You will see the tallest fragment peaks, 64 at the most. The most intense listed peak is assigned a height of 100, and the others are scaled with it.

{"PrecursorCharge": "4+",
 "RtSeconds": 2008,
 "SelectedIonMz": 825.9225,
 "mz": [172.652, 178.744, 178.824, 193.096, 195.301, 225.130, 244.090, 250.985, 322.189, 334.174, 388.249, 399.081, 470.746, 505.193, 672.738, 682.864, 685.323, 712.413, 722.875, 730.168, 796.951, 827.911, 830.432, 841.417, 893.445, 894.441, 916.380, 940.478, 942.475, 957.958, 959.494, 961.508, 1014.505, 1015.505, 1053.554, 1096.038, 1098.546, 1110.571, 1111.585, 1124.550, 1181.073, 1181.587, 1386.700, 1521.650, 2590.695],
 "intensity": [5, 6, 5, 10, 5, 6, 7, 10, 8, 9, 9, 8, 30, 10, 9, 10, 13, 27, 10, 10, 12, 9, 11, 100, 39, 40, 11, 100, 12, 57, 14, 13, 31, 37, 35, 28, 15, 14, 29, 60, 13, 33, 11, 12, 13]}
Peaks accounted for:
388.249,y3 +LQK
961.508,y8
1098.546,y9 +H
893.445,y15^2+
957.958,y16^2+ +E
1014.505,y17^2+ +L
1096.038,y18^2+ +Y
1124.550,y19^2+ +G
1181.073,y20^2+ +I
322.189,b3 +AIH
685.323,b6 +YAE
841.417,b8 +VG
940.478,b9 +V
470.746,b9^2+
1053.554,b10 +I
1110.571,b11 +G
244.090,internal DQ
334.174,internal IGY
Top candidate: AIHYAEVGVIGYLEDQIMSLHAEIMELQK
Match confidence: 0.90
Other possibilities: none close
Modified residues: none; Elemental formula: C148H234N36O45S2; Theoretical neutral mass: 3299.6570 Da; Explained intensity: 61%; Bonds covered: 12 of 28; Protein match: Inhibitor of nuclear factor kappa-B kinase subunit alpha (CHUK, O15111); Taxon: Homo sapiens; Observed mass: 3299.661 Da; Order not fixed by the main ion series: A1-H3, Y4-E6, V7-G8, D15-L20, A22-E26, L27-K29

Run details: Material from Homo sapiens was analysed. Virotrap traps protein complexes inside HIV-1 GAG-based virus-like particles released from HEK293T cells, avoiding cell lysis. Particles were purified and analysed by LC-MS/MS for several GAG-bait fusions (A20 with and without TNF, FADD, MYD88, NEMO, RNF41, TANK) against 19 unrelated control experiments. Small-molecule targets were also trapped using a GAG-eDHFR bait with methotrexate-linked simvastatin, tamoxifen or reversine versus DMSO. The sample: strain: HEK293T; material: virus-like particles; genotype: GAG-TANK bait. For digestion, trypsin was used. MS2 fragmentation method: HCD.